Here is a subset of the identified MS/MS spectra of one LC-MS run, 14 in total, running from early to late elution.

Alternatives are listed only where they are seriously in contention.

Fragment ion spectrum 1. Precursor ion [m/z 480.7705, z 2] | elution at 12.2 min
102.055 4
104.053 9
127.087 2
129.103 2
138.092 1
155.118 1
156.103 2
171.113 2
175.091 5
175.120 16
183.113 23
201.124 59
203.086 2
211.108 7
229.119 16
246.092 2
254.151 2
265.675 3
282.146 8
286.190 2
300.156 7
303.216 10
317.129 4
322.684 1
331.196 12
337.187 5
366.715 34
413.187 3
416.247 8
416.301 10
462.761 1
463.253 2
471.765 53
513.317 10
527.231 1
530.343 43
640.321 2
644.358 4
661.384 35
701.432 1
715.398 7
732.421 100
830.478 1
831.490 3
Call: EVAMNIKR 99%
Bond coverage: 7 of 7
Precursor neutral mass: 959.526 Da
Interpreted peaks: 102.055: a1+; 104.053: M immonium; 171.113: internal VA; 175.091: internal AM-CO; 175.120: y1+; 201.124: a2+; 203.086: internal AM; 211.108: b2-H2O+; 229.119: b2+; 246.092: internal MN; 265.675: y4++; 282.146: b3-H2O+; 286.190: y2-NH3+; 300.156: b3+; 303.216: y2+; 317.129: internal AMN; 322.684: y5-NH3++; 331.196: y5++; 366.715: y6++; 413.187: b4-H2O+; 416.247: y7++; 416.301: y3+; 471.765: precursor-H2O++; 513.317: y4-NH3+; 527.231: b5-H2O+; 530.343: y4+; 640.321: b6-H2O+; 644.358: y5-NH3+; 661.384: y5+; 715.398: y6-NH3+; 732.421: y6+; 831.490: y7+

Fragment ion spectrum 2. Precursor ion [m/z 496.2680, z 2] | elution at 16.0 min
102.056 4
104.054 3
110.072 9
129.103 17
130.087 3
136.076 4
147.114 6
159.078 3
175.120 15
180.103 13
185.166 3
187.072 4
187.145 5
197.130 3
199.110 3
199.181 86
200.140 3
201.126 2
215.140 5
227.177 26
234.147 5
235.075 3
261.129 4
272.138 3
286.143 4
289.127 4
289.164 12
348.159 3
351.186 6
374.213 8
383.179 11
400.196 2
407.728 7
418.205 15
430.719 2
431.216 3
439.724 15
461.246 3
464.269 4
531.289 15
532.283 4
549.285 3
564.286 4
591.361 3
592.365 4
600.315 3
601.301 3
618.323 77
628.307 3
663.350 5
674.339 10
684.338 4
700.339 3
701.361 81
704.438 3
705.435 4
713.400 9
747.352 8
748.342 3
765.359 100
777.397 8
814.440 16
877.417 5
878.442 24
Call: IIM(+15.99)SLENR 99%
Bond coverage: 7 of 7
Precursor neutral mass: 990.521 Da
Interpreted peaks: 102.056: E immonium; 104.054: M immonium; 175.120: y1+; 199.181: a2+; 201.126: internal SL; 227.177: b2+; 235.075: internal M(+15.99)S; 261.129: internal IM(+15.99); 272.138: y2-NH3+; 289.164: y2+; 348.159: internal IM(+15.99)S; 351.186: y6-CH4SO++; 374.213: b3+; 383.179: y6++; 400.196: y3-H2O+; 407.728: y7-CH4SO++; 418.205: y3+; 430.719: y7-H2O++; 431.216: y7-NH3++; 439.724: y7++; 461.246: b4+; 464.269: precursor-CH4SO++; 531.289: y4+; 600.315: y5-H2O+; 601.301: y5-NH3+; 618.323: y5+; 701.361: y6-CH4SO+; 747.352: y6-H2O+; 748.342: y6-NH3+; 765.359: y6+; 814.440: y7-CH4SO+; 878.442: y7+

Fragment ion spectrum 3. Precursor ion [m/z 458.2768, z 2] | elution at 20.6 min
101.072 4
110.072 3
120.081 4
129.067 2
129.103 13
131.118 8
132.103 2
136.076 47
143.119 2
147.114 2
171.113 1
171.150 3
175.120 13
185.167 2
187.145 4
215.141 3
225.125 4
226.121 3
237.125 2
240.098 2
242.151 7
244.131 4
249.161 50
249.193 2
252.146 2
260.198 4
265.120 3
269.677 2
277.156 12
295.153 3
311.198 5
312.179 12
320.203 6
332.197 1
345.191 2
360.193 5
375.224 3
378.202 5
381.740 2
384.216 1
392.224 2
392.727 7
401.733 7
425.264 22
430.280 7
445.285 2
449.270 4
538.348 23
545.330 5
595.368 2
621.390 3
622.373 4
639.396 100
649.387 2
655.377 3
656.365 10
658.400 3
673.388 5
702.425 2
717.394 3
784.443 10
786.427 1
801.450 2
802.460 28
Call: LYTLLHR 99%
Bond coverage: 6 of 6
Precursor neutral mass: 914.539 Da
Interpreted peaks: 110.072: H immonium; 136.076: Y immonium; 175.120: y1+; 187.145: internal TL-CO; 215.141: internal TL; 237.125: internal YT-CO; 249.161: a2+; 265.120: internal YT; 269.677: y4++; 277.156: b2+; 295.153: y2-NH3+; 311.198: y5-H2O++; 312.179: y2+; 320.203: y5++; 360.193: b3-H2O+; 378.202: b3+; 392.727: y6-H2O++; 401.733: y6++; 425.264: y3+; 449.270: precursor-H2O++; 538.348: y4+; 621.390: y5-H2O+; 622.373: y5-NH3+; 639.396: y5+; 784.443: y6-H2O+; 802.460: y6+

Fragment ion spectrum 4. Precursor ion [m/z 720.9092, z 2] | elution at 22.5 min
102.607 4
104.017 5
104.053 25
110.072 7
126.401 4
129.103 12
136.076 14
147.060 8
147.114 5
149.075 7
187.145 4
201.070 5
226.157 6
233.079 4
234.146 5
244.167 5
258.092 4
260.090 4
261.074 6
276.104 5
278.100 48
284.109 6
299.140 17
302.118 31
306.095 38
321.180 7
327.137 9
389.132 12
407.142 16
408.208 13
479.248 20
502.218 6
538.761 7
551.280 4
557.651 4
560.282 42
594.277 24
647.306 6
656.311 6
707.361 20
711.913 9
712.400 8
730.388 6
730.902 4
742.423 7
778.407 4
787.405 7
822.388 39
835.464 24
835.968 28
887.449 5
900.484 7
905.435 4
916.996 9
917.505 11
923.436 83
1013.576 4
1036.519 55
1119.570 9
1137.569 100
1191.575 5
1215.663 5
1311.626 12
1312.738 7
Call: KPTTILEDATVPR 90%
Bond coverage: 5 of 12
Precursor neutral mass: 1439.804 Da
Interpreted peaks: 226.157: b2+; 711.913: precursor-H2O++; 712.400: precursor-NH3++; 787.405: y7+; 900.484: y8+; 1013.576: y9+; 1215.663: y11+; 1312.738: y12+

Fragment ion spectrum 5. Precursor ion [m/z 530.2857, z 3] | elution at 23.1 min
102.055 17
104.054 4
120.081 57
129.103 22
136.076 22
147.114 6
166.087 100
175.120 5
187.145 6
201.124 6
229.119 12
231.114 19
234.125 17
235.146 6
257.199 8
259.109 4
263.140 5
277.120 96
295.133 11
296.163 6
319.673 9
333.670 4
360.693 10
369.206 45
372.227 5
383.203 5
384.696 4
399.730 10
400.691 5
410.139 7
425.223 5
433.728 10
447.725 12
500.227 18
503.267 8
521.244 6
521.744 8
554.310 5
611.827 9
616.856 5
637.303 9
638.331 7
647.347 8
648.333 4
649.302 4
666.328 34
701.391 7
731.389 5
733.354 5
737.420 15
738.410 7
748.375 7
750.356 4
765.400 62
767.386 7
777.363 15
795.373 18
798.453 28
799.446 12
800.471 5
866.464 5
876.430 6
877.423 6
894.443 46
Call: (-17.03)-QALADAGLEPKDIHK 90%
Bond coverage: 6 of 14
Precursor neutral mass: 1587.835 Da
Interpreted peaks: 102.055: E immonium; 129.103: y1-H2O+; 147.114: y1+; 296.163: b3+; 425.223: y7-NH3++; 554.310: y10++; 611.827: y11++; 638.331: y12-H2O++; 647.347: y12++; 737.420: y6+; 866.464: y7+

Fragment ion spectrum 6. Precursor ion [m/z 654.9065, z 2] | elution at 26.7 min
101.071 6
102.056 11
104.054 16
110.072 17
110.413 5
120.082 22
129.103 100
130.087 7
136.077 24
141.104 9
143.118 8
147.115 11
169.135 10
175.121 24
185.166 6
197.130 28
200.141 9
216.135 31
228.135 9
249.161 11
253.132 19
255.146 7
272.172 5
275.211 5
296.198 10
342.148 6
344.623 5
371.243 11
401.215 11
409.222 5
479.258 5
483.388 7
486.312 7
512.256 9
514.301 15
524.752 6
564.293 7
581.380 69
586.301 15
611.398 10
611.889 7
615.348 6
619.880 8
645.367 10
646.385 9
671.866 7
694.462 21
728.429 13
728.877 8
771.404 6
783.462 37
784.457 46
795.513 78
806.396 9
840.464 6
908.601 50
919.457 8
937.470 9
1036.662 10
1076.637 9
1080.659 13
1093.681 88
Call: SKGQITLPLPVR 99%
Bond coverage: 9 of 11
Precursor neutral mass: 1307.798 Da
Interpreted peaks: 101.071: Q immonium; 169.135: internal PV-CO; 175.121: y1+; 197.130: internal PV; 216.135: b2+; 255.146: b3-H2O+; 371.243: y3+; 401.215: b4+; 514.301: b5+; 581.380: y5+; 611.398: y11++; 615.348: b6+; 646.385: precursor-NH3++; 694.462: y6+; 728.429: b7+; 795.513: y7+; 908.601: y8+; 1036.662: y9+; 1076.637: y10-NH3+; 1093.681: y10+

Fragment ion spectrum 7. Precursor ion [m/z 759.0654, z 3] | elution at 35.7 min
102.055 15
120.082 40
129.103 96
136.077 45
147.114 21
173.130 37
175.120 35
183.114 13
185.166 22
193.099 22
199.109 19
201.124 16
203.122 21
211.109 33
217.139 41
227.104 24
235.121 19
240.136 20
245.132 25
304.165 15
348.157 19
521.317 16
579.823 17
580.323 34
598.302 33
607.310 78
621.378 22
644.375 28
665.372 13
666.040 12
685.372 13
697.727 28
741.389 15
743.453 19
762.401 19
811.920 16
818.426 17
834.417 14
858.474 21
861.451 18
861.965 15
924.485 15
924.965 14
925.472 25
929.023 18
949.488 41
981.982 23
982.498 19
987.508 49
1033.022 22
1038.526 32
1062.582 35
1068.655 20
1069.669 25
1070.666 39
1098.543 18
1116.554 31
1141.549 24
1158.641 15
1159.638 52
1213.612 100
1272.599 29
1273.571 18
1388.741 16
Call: VMEKYLGQLPEEDVEQLVR 90%
Bond coverage: 8 of 18
Precursor neutral mass: 2274.174 Da
Interpreted peaks: 102.055: E immonium; 136.077: Y immonium; 175.120: y1+; 203.122: a2+; 580.323: b10++; 598.302: y10-H2O++; 607.310: y10++; 644.375: y5+; 743.453: y6+; 858.474: y7+; 949.488: b8+; 987.508: y8+; 1062.582: b9+; 1098.543: y9-H2O+; 1116.554: y9+; 1159.638: b10+; 1213.612: y10+

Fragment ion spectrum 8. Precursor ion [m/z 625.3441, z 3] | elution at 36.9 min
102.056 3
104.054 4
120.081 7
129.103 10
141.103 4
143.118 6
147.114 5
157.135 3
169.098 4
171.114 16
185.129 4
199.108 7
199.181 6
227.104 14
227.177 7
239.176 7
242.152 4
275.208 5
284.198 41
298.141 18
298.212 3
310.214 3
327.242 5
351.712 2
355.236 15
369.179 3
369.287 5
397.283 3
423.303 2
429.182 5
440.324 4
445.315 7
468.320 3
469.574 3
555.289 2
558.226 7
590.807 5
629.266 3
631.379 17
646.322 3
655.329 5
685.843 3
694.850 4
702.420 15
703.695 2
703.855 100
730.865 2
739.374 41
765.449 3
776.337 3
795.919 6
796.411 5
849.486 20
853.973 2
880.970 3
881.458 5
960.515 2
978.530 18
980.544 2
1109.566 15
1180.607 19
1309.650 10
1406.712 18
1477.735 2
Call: LGLLAPEAMEFAGEGLKK 99%
Bond coverage: 15 of 17
Precursor neutral mass: 1873.010 Da
Interpreted peaks: 102.056: E immonium; 104.054: M immonium; 120.081: F immonium; 129.103: y1-H2O+; 141.103: internal AP-CO; 143.118: a2+; 147.114: y1+; 157.135: internal LA-CO; 169.098: internal AP; 171.114: b2+; 185.129: internal LA; 199.108: internal PE-CO; 199.181: internal LL-CO; 227.104: internal PE; 227.177: internal LL; 275.208: y2+; 284.198: b3+; 298.141: internal APE; 298.212: internal LLA; 351.712: y7++; 355.236: internal GLLA; 369.179: internal APEA; 369.287: a4+; 397.283: b4+; 429.182: internal PEAM; 440.324: a5+; 445.315: y4+; 468.320: b5+; 555.289: y10++; 558.226: internal PEAME; 590.807: y11++; 631.379: y6+; 646.322: y12-H2O++; 655.329: y12++; 694.850: y13-H2O++; 702.420: y7+; 703.855: y13++; 730.865: y14-NH3++; 739.374: y14++; 765.449: b8+; 795.919: y15++; 849.486: y8+; 880.970: y17++; 960.515: y9-H2O+; 978.530: y9+; 1109.566: y10+; 1180.607: y11+; 1309.650: y12+; 1406.712: y13+; 1477.735: y14+

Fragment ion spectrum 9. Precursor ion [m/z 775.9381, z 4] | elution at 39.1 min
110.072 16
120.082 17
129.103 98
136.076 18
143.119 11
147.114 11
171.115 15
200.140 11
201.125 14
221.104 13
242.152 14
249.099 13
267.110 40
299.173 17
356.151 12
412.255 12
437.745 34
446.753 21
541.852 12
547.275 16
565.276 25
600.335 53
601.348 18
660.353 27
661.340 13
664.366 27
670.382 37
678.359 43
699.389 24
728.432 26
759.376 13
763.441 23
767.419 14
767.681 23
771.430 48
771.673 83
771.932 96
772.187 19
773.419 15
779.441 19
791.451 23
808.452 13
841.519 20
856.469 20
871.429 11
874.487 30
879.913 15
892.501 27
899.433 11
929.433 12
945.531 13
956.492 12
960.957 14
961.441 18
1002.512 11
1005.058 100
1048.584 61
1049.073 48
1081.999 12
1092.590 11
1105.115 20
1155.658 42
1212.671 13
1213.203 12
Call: EHGLQIITLSPEEKAAWDKILKPIQDK 99%
Bond coverage: 13 of 26
Precursor neutral mass: 3099.723 Da
Interpreted peaks: 110.072: H immonium; 129.103: y1-H2O+; 143.119: internal GL-CO; 147.114: y1+; 171.115: internal GL; 200.140: internal KA; 201.125: internal LS; 242.152: internal LQ; 249.099: b2-H2O+; 267.110: b2+; 299.173: internal GLQ; 412.255: y7-H2O++; 437.745: b8-H2O++; 446.753: b8++; 541.852: y9++; 565.276: b5+; 600.335: y5+; 660.353: b6-H2O+; 661.340: b6-NH3+; 670.382: y17+++; 678.359: b6+; 699.389: y18+++; 728.432: y6+; 763.441: y13++; 771.430: precursor-H2O++++; 771.673: precursor-NH3++++; 773.419: b7-H2O+; 791.451: b7+; 808.452: y21+++; 841.519: y7+; 874.487: b8-H2O+; 892.501: b8+; 945.531: y25+++; 1005.058: y17++; 1048.584: y18++; 1092.590: b10+; 1105.115: y19++; 1155.658: y20++

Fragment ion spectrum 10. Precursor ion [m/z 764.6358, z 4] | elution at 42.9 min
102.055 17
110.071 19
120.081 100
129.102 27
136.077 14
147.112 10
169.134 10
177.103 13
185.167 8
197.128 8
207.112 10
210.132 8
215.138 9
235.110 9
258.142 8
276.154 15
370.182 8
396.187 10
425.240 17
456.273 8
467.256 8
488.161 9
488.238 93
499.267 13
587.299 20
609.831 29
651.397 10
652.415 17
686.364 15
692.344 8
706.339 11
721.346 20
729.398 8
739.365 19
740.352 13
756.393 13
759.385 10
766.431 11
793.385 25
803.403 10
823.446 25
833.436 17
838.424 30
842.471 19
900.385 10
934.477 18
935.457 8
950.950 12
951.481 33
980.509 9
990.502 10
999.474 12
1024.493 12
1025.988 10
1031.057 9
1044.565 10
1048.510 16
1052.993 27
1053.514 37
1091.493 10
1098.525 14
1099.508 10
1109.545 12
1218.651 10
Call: AGPSTPVEVLGFSEVPHAGDQFFVVPDEK 90%
Bond coverage: 13 of 28
Precursor neutral mass: 3054.514 Da
Interpreted peaks: 102.055: E immonium; 110.071: H immonium; 120.081: F immonium; 129.102: y1-H2O+; 147.112: y1+; 169.134: internal PV-CO; 197.128: internal PV; 258.142: y2-H2O+; 276.154: y2+; 396.187: b5-H2O+; 425.240: internal PVEV; 488.238: y4+; 587.299: y5+; 686.364: y6+; 721.346: b8-H2O+; 739.365: b8+; 793.385: y14++; 833.436: y7+; 838.424: b9+; 950.950: y17++; 980.509: y8+; 1024.493: y18++; 1052.993: y19++; 1109.545: y20++

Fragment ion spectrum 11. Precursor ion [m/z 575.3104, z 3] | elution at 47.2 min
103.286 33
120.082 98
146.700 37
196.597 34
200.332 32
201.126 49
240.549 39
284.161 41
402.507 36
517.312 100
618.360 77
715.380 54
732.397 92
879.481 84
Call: TSLVEAMLFNTGAITR 90%
Bond coverage: 4 of 15
Precursor neutral mass: 1722.909 Da
Interpreted peaks: 120.082: F immonium; 284.161: b3-H2O+; 517.312: y5+; 618.360: y6+; 715.380: y7-NH3+; 732.397: y7+; 879.481: y8+

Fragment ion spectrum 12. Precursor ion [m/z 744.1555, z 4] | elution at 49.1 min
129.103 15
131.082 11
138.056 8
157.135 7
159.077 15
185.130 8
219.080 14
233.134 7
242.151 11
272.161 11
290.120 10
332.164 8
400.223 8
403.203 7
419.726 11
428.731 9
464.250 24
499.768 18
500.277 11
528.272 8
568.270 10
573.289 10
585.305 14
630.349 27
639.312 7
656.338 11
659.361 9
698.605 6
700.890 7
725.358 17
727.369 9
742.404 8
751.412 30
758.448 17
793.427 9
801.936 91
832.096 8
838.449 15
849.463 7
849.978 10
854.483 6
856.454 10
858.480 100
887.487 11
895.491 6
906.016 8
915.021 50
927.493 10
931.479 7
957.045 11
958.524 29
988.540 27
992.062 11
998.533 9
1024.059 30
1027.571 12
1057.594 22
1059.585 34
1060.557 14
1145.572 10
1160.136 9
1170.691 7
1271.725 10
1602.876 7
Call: SALQNAASIAAM(+15.99)ILTTETLVAEKPEKEK 99%
Bond coverage: 20 of 27
Precursor neutral mass: 2972.593 Da
Interpreted peaks: 129.103: y1-H2O+; 131.082: a2+; 157.135: internal AL-CO; 159.077: b2+; 185.130: internal AL; 219.080: internal AM(+15.99); 242.151: internal LQ; 272.161: b3+; 290.120: internal AAM(+15.99); 332.164: internal AM(+15.99)I; 400.223: b4+; 403.203: internal IAAM(+15.99); 568.270: b6-NH3+; 585.305: b6+; 630.349: y5+; 639.312: b7-NH3+; 656.338: b7+; 659.361: y17+++; 700.890: y12++; 725.358: b8-H2O+; 742.404: y13-H2O++; 751.412: y13++; 758.448: y6+; 793.427: y14-NH3++; 801.936: y14++; 838.449: b9-H2O+; 849.463: y15-H2O++; 856.454: b9+; 858.480: y15++; 887.487: y7+; 906.016: y16-H2O++; 915.021: y16++; 927.493: b10+; 958.524: y8+; 988.540: y17++; 992.062: y18-CH4SO++; 998.533: b11+; 1024.059: y18++; 1057.594: y9+; 1059.585: y19++; 1145.572: b12+; 1170.691: y10+; 1271.725: y11+; 1602.876: y14+

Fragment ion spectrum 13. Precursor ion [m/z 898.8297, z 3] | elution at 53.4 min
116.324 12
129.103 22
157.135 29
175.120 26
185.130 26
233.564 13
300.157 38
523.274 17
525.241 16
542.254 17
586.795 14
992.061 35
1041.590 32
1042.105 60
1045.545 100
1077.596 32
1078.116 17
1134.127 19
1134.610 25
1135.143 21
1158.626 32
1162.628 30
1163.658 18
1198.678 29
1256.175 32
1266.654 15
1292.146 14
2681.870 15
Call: LADAGNAVADIIGQKVIPATLEIMDR 90%
Bond coverage: 9 of 25
Precursor neutral mass: 2693.467 Da
Interpreted peaks: 157.135: a2+; 175.120: y1+; 185.130: b2+; 300.157: b3+; 523.274: y9++; 542.254: b6+; 992.061: y18++; 1041.590: y19++; 1045.545: y9+; 1134.127: y21++; 1158.626: y10+

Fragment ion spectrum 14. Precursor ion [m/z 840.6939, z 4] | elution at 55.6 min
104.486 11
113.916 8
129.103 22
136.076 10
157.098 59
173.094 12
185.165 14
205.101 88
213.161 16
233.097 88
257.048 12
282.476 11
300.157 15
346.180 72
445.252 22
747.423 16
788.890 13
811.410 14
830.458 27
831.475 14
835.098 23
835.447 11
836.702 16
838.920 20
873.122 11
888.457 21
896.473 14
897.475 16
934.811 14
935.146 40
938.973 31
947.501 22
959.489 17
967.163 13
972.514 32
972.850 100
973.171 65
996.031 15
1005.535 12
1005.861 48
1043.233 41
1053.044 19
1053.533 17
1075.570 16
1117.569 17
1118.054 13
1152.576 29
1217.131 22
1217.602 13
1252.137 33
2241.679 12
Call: TMLVLDAIAKAENITVTEEEIQAEIERMAK 90%
Bond coverage: 14 of 29
Precursor neutral mass: 3358.746 Da
Interpreted peaks: 129.103: y1-H2O+; 185.165: internal LV-CO; 205.101: a2+; 213.161: internal LV; 233.097: b2+; 300.157: internal LDA; 346.180: b3+; 445.252: b4+; 747.423: y6+; 811.410: y21+++; 835.098: y22+++; 838.920: y14++; 888.457: y15++; 896.473: y24+++; 934.811: y25+++; 935.146: y25+++ M+1; 938.973: y16++; 947.501: y8+; 972.514: y26+++; 972.850: y26+++ M+1; 1005.535: y27+++; 1043.233: y28+++; 1075.570: y9+; 1152.576: y20++; 1252.137: y22++

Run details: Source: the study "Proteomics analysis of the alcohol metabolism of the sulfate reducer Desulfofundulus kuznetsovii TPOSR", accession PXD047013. Sample source (organism): Desulfofundulus sp. TPOSR. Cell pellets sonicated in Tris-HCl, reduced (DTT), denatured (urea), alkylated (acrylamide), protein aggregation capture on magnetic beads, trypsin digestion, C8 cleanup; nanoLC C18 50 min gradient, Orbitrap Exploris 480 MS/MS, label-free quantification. Experimental condition: strain: TPOSR (DSM 110707); genome: GCF_011393055.1; material: cells; treatment: lactate (20 mM) as electron donor; time: mid-exponential phase. Peptides were generated by digestion with trypsin. Tandem mass spectra were obtained on Orbitrap Exploris 480 by means of HCD fragmentation.